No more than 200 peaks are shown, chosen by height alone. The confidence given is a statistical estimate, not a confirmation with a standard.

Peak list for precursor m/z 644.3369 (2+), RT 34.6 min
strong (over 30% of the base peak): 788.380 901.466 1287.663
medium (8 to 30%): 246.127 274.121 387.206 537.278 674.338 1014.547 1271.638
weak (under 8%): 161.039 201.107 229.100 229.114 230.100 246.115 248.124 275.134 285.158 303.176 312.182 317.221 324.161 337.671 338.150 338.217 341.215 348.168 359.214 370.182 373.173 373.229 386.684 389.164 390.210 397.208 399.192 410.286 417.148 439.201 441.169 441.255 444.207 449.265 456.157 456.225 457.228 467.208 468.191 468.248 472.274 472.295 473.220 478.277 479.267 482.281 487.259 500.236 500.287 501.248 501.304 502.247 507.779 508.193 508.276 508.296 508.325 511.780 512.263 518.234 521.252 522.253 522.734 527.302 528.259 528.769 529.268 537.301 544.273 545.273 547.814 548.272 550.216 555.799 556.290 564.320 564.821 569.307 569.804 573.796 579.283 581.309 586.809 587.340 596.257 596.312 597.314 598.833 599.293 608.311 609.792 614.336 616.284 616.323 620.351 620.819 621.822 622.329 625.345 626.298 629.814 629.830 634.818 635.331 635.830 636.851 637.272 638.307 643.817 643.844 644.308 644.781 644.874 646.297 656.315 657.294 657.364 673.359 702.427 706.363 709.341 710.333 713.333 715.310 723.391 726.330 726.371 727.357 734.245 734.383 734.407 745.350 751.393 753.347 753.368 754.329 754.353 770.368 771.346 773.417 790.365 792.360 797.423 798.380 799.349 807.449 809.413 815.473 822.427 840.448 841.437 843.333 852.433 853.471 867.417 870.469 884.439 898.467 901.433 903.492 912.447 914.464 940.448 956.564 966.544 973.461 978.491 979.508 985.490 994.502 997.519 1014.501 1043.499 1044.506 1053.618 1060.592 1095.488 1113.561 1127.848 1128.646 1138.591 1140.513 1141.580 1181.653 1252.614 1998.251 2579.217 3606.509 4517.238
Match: C[Carbamidomethyl]LLLNHFSQR
How sure: 99%
Molecular formula: C56H90N18O15S
Explained intensity: 71%
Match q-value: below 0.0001
Precursor neutral mass: 1286.659 Da
Ion assignments: 246.127 [a(2)] | 274.121 [b(2)] | 303.176 [y(2)] | 337.671 [y(5)^2] | 359.214 [a(3)] | 387.206 [b(3)] | 390.210 [y(3)] | 472.295 [a(4)] | 478.277 [internal LLNH] | 482.281 [b(4)-H2O] | 500.287 [b(4)] | 507.779 [y(8)^2] | 508.276 [y(8)^2 M+1] | 512.263 [internal LNHF] | 537.278 [y(4)] | 548.272 [b(9)-H2O^2] | 564.320 [y(9)^2] | 564.821 [y(9)^2 M+1] | 614.336 [b(5)] | 635.331 [prec-H2O^2] | 635.830 [prec-NH3^2] | 674.338 [y(5)] | 751.393 [b(6)] | 770.368 [y(6)-H2O] | 771.346 [y(6)-NH3] | 788.380 [y(6)] | 870.469 [a(7)] | 884.439 [y(7)-NH3] | 898.467 [b(7)] | 901.466 [y(7)] | 985.490 [b(8)] | 997.519 [y(8)-NH3] | 1014.547 [y(8)] | 1113.561 [b(9)] | 1287.663 [prec]

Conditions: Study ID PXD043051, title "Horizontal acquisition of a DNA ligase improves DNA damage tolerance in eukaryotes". This sample is of Adineta vaga origin. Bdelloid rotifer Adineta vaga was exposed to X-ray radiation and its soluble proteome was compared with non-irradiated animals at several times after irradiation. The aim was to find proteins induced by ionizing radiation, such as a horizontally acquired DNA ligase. Sample conditions: material: whole animal soluble protein extract. Digestion was done with trypsin. MS used: timsTOF Pro.